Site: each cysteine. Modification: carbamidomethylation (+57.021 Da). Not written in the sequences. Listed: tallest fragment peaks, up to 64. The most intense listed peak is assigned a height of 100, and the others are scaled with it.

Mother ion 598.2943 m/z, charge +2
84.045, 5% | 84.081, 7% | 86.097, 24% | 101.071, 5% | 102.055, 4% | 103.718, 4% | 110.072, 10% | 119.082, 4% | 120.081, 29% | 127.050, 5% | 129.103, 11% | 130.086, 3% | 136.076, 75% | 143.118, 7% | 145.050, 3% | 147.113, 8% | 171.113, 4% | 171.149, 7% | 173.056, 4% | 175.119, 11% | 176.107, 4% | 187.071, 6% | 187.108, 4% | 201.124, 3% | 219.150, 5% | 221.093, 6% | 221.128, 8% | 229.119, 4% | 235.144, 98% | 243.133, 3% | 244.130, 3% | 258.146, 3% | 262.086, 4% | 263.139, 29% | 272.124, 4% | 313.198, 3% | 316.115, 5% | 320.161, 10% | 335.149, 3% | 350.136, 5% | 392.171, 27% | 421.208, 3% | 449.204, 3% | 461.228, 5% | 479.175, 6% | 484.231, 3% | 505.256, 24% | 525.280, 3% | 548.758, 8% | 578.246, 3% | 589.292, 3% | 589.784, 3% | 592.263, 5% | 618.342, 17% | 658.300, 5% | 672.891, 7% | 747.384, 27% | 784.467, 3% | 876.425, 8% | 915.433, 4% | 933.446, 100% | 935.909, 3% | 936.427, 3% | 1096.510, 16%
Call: VYGEEILGCR
Estimated probability: 0.99
Modifications: only the fixed ones
Monoisotopic mass: 1194.5703 Da
Intensity explained: 75%
Backbone bonds with an ion: 9 of 9
Identified fragments: {"175.12": "y1", "335.15": "y2", "392.17": "y3", "505.26": "y4", "618.34": "y5", "747.38": "y6", "876.43": "y7", "933.45": "y8", "1096.51": "y9", "548.76": "y9^2", "263.14": "b2", "320.16": "b3", "449.20": "b4", "578.25": "b5", "915.43": "y8-H2O", "235.14": "a2", "421.21": "a4", "589.29": "precursor-H2O^2", "589.78": "precursor-NH3^2", "143.12": "LG-CO internal", "171.11": "LG internal", "187.07": "GE internal", "221.09": "YG internal", "243.13": "EI internal", "316.12": "GEE internal", "350.14": "YGE internal", "479.18": "YGEE internal", "84.05": "E-H2O immonium", "86.10": "L/I immonium", "102.06": "E immonium", "136.08": "Y immonium"}

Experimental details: Organisms in this study: Caenorhabditis briggsae and Pristionchus pacificus. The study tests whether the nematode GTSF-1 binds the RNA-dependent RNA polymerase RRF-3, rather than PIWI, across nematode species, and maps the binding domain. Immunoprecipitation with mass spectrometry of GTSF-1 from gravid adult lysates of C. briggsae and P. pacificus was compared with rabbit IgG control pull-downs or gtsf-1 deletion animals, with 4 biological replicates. Sample details: material: whole animals (gravid adults); genotype: wild type; treatment: IgG control (rabbit IgG); time: adult; extract: immunoprecipitation. enzyme=trypsin. The instrument in this experiment was Q Exactive Plus; ions were fragmented by HCD.